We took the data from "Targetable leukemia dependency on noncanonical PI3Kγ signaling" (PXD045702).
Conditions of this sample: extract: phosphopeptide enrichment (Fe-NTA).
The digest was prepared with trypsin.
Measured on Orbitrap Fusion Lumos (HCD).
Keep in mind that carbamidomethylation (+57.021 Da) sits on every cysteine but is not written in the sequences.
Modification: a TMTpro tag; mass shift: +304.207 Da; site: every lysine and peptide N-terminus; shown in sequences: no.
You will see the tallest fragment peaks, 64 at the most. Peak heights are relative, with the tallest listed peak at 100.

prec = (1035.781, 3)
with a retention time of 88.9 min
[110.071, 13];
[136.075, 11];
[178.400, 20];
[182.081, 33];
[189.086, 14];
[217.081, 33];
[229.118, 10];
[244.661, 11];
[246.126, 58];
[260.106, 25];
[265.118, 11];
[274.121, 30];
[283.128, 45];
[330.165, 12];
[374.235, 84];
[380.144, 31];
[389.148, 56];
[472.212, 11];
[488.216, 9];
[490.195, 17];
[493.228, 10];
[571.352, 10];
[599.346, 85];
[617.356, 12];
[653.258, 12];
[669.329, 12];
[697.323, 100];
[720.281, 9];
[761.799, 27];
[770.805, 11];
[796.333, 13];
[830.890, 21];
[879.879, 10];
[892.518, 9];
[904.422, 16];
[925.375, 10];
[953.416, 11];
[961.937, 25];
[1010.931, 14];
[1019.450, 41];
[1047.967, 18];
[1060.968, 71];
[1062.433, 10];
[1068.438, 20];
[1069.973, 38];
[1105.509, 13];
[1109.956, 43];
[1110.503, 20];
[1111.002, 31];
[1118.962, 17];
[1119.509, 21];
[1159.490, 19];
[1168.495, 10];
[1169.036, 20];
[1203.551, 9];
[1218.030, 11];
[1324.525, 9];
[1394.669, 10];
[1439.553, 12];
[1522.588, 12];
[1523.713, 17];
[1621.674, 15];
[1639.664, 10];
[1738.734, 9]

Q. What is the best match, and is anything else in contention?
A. S(+79.97)PQPPVEEEDEHFDDTVVCLDTY, 0.99

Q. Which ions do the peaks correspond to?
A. 182.081 -> y1; 283.128 -> y2; 472.212 -> b1; 697.323 -> b3; 879.879 -> b12^2; 953.416 -> b13^2; 1010.931 -> b14^2; 1068.438 -> b15^2; 1118.962 -> b16^2; 1168.495 -> b17^2; 1218.030 -> b18^2; 265.118 -> y2-H2O; 380.144 -> y3-H2O; 493.228 -> y4-H2O; 653.258 -> y5-H2O; 599.346 -> b3-H3PO4; 892.518 -> b6-H3PO4; 1394.669 -> b10-H3PO4; 1523.713 -> b11-H3PO4; 830.890 -> b12-H3PO4^2; 904.422 -> b13-H3PO4^2; 961.937 -> b14-H3PO4^2; 1019.450 -> b15-H3PO4^2; 1069.973 -> b16-H3PO4^2; 1109.956 -> b16-H2O^2; 1119.509 -> b17-H3PO4^2; 1159.490 -> b17-H2O^2; 1169.036 -> b18-H3PO4^2; 669.329 -> a3; 189.086 -> int(DT-CO); 217.081 -> int(DT); 229.118 -> int(VE); 246.126 -> int(CL-CO); 260.106 -> int(VC); 274.121 -> int(CL); 330.165 -> int(LDT); 389.148 -> int(CLD); 488.216 -> int(VCLD); 490.195 -> int(CLDT); 110.071 -> imm H; 136.075 -> imm Y

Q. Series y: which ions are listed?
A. y1 and y2.

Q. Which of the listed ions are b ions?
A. b1, b3, b12, b13, b14, b15, b16, b17 and b18.